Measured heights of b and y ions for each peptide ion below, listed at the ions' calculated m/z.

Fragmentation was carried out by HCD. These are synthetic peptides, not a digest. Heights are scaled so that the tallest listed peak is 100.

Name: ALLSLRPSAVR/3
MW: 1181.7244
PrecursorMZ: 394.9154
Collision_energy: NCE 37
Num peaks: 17
175.119 64 y1
185.128 26 b2
265.158 7 y5++
274.187 2 y2
298.213 1 b3
343.209 5 y6++
345.224 3 y3
399.751 13 y7++
432.257 8 y4
443.267 76 y8++
499.809 99 y9++
504.814 1 b10++
529.309 100 y5
556.351 8 y10++
685.410 1 y6
838.515 1 b8
885.526 1 y8

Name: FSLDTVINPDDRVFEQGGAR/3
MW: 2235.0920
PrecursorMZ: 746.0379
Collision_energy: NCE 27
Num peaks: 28
175.119 1 y1
235.108 26 b2
303.178 1 y3
348.192 2 b3
360.199 1 y4
463.219 14 b4
488.258 4 y5
510.273 8 y9++
564.266 5 b5
567.786 14 y10++
625.300 1 y11++
663.335 5 b6
673.826 31 y12++
730.847 48 y13++
736.873 1 b13++
764.369 2 y7
776.419 2 b7
787.390 100 y14++
810.407 1 b14++
836.924 41 y15++
863.437 1 y8
887.448 51 y16++
890.462 2 b8
944.961 59 y17++
1001.503 35 y18++
1019.538 1 y9
1045.019 14 y19++
1134.565 1 y10

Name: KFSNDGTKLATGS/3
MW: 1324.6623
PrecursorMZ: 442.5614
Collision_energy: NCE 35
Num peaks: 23
106.050 100 y1
163.071 43 y2
239.126 1 b4++
264.119 5 y3
276.171 10 b2
296.640 4 b5++
335.156 1 y4
363.203 5 b3
425.219 3 y9++
439.722 2 b8++
448.240 2 y5
477.246 9 b4
496.264 6 b9++
531.783 7 b10++
576.335 5 y6
582.306 1 b11++
592.273 12 b5
610.817 2 b12++
649.294 3 b6
677.383 3 y7
750.342 11 b7
878.437 3 b8
991.521 1 b9

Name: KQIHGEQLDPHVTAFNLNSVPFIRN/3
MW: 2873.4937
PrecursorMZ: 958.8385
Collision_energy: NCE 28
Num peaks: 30
133.061 2 y1
289.162 7 y2
370.245 5 b3
507.304 9 b4
642.328 28 b11++
646.367 42 y5
691.862 24 b12++
693.368 3 b6
742.386 14 b13++
745.436 4 y6
777.905 14 b14++
832.468 8 y7
851.439 9 b15++
864.963 6 y15++
908.460 13 b16++
913.489 100 y16++
946.510 15 y8
965.003 10 b17++
1022.024 6 b18++
1049.537 92 b9
1059.595 9 y9
1065.540 5 b19++
1115.074 9 b20++
1146.590 3 b10
1173.637 15 y10
1184.606 6 y21++
1253.135 6 y22++
1320.706 12 y11
1391.743 5 y12
1492.791 6 y13

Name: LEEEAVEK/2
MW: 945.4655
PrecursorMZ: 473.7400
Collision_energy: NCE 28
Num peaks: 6
147.113 64 y1
243.134 63 b2
276.155 19 y2
375.224 11 y3
704.346 100 y6
833.389 57 y7

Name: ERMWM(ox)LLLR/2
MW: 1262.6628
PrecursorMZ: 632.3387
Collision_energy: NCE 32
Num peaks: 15
175.119 100 y1
286.151 21 b2
288.203 14 y2
375.657 11 b5++
401.287 8 y3
432.199 8 b6++
514.371 16 y4
567.817 59 y8++
661.407 10 y5
750.306 8 b5
847.486 13 y6
863.390 15 b6
976.474 15 b7
978.526 19 y7
1089.558 11 b8